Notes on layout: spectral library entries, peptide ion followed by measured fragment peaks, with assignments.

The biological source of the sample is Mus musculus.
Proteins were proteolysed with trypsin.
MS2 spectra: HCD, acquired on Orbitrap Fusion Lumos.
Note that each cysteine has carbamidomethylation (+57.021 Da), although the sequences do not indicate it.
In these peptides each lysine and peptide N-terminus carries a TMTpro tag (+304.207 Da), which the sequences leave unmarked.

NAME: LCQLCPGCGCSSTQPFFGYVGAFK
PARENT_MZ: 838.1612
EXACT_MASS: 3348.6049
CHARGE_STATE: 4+
101.07; I=5 "imm(Q)"
116.02; I=5
120.08; I=22 "imm(F)"
136.08; I=34 "imm(Y)"
172.11; I=7
178.26; I=13
217.13; I=23 "internal-PF-CO"
230.17; I=9
245.13; I=16 "internal-PF"
287.12; I=8
289.67; I=13
298.18; I=10
299.70; I=6 "y2++"
305.22; I=12 "intact tag"
308.19; I=8
315.11; I=15 "internal-CPG"
353.70; I=10
372.13; I=6 "internal-PGCG"
388.29; I=6
389.16; I=8
390.30; I=6 "a1"
392.20; I=7 "internal-PFF"
410.24; I=8
418.30; I=40 "b1"
435.33; I=5
449.22; I=9 "internal-PFFG"
451.32; I=74 "y1"
459.75; I=7
487.32; I=7
508.30; I=6
509.30; I=6
532.16; I=11 "internal-PGCGC"
532.34; I=6
578.33; I=32 "b2"
584.29; I=11
595.36; I=6
598.39; I=59 "y2"
612.28; I=9 "internal-PFFGY"
621.43; I=6
660.40; I=9
669.43; I=20 "y3"
678.40; I=8 "a3"
694.36; I=9
695.37; I=12
706.39; I=84 "b3"
726.45; I=100 "y4"
771.26; I=6
789.27; I=5
789.45; I=7
791.48; I=15 "a4"
819.47; I=77 "b4"
824.31; I=6
825.52; I=24 "y5"
888.50; I=13
917.33; I=8
918.49; I=18
935.34; I=27
951.51; I=27 "a5"
979.50; I=97 "b5"
1045.60; I=12 "y7"
1133.58; I=6 "b7"
1179.46; I=5
1233.64; I=5
1436.80; I=7 "y10"
END
Posterior probability: 0.99

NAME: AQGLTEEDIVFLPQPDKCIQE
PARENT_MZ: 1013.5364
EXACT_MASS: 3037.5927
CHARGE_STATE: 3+
120.08; I=18 "imm(F)"
158.96; I=6
175.12; I=13
178.26; I=43
178.27; I=36
213.09; I=6 "internal-PD"
226.12; I=13 "internal-PQ"
230.17; I=23
231.10; I=10 "internal-TE"
232.18; I=6
259.09; I=10 "y2-NH3"
305.21; I=14 "intact tag"
323.23; I=32
337.71; I=6
356.11; I=7 "internal-EED-H2O"
360.14; I=11 "internal-TEE"
374.12; I=9 "internal-EED"
376.25; I=12 "b1"
379.23; I=19
388.24; I=22
388.29; I=8
418.30; I=6
443.75; I=33
451.32; I=17
457.16; I=7
475.17; I=24 "internal-TEED"
504.31; I=20 "b2"
517.28; I=8
523.78; I=6
548.37; I=17
561.33; I=14 "b3"
565.79; I=18
569.33; I=6
574.79; I=8
590.35; I=11
592.35; I=6
597.31; I=9 "y7++"
636.39; I=6
646.42; I=7 "a4"
673.41; I=7
674.42; I=68 "b4"
682.41; I=14
704.90; I=8
757.45; I=9 "b5-H2O"
775.47; I=42 "b5"
781.48; I=11
805.42; I=6 "internal-PDKC"
870.51; I=7 "internal-PQPDK"
900.51; I=12
904.51; I=17 "b6"
913.50; I=10
918.51; I=9 "internal-PDKCI"
939.52; I=7
981.54; I=12 "y5"
1046.56; I=9 "internal-PDKCIQ"
1143.62; I=6
1147.57; I=7
1148.58; I=100 "b8"
1176.59; I=6 "y7-NH3"
1193.62; I=41 "y7"
1261.66; I=15 "b9"
1360.72; I=8 "b10"
1418.72; I=32 "y9"
1507.80; I=7 "b11"
END
Posterior probability: 0.99